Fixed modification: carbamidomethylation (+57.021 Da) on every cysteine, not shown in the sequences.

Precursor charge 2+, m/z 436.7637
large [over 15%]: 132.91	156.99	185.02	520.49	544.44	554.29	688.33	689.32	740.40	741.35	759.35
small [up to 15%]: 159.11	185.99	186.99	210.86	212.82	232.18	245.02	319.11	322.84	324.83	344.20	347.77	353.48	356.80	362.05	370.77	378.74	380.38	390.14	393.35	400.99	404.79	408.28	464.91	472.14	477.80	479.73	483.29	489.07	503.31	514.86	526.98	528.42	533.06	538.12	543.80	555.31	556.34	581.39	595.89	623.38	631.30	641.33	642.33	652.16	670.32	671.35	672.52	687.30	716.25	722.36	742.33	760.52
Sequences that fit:
1) LAGKLASVN [very strong, 99%]
PTMs: none | Error: +0.1 ppm | Share of listed intensity explained: 66% | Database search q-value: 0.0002 | Neutral mass: 871.513 Da | Order not shown by the fragments: none
Explained peaks:
- 688.33: y7
- 740.40: b8
- 554.29: b6
- 185.02: b2
- 689.32: y7 M+1
- 132.91: y1
- 759.35: y8
- 156.99: a2
- 671.35: y7-NH3
- 319.11: y3
- 641.33: b7
- 555.31: b6 M+1
- 503.31: y5
- 483.29: b5
- 722.36: b8-H2O
- 760.52: y8 M+1
- 390.14: y4
- 232.18: y2
- 642.33: b7 M+1
- 672.52: y7-NH3 M+1
- 631.30: y6
- 670.32: y7-H2O
- 623.38: b7-H2O

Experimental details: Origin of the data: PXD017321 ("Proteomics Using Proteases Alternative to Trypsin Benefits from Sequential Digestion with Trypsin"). Sampled organism(s): Schizosaccharomyces pombe OY26. Peptides were fragmented with CID and the spectra were recorded on LTQ Orbitrap Elite. Low-resolution MS/MS; allow 0.5 m/z on fragment masses.